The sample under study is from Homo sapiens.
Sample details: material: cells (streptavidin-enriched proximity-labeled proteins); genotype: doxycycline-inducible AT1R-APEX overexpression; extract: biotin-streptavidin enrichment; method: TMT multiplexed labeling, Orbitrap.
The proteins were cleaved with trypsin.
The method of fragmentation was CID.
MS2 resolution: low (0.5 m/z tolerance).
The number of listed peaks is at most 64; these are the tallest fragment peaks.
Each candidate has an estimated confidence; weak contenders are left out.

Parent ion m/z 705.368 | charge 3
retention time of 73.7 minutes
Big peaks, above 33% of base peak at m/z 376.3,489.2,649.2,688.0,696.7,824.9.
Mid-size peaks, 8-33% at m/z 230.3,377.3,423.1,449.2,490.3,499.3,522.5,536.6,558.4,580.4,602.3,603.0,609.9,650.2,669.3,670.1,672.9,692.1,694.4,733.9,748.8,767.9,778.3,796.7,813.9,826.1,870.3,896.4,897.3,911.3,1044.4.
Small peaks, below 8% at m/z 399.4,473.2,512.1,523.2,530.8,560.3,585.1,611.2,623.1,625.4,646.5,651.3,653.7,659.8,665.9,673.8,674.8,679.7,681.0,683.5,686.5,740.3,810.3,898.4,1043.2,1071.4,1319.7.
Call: [TMT6plex]-TFFSLAFC[Carbamidomethyl]DFC[Carbamidomethyl]LK[TMT6plex] (prob. 99%)
PTMs: a TMT 6/10/11-plex tag on the N-terminus, carbamidomethylation on C8, carbamidomethylation on C11 and a TMT 6/10/11-plex tag on K13
Elemental formula: C94[13C]8H150N18[15N]2O24S2
Theoretical neutral mass: 2113.0782 Da
Explained intensity: 44%
Bond coverage: 8 of 12
From protein: Serine/threonine-protein kinase A-Raf (ARAF, P10398)
Protein's organism: Homo sapiens
Observed mass: 2113.082 Da
Identified fragments:
376.3	y1
377.3	y1 isotope
449.2	b6++
489.2	y2
522.5	b7++
536.6	y6++
602.3	b8++
609.9	y7++
625.4	b3
649.2	y3
650.2	y3 isotope
659.8	b9++
694.4	b4-H2O
778.3	y4-H2O
813.9	b11++
870.3	b12++
896.4	b6
897.3	b6 isotope
911.3	y5
1071.4	y6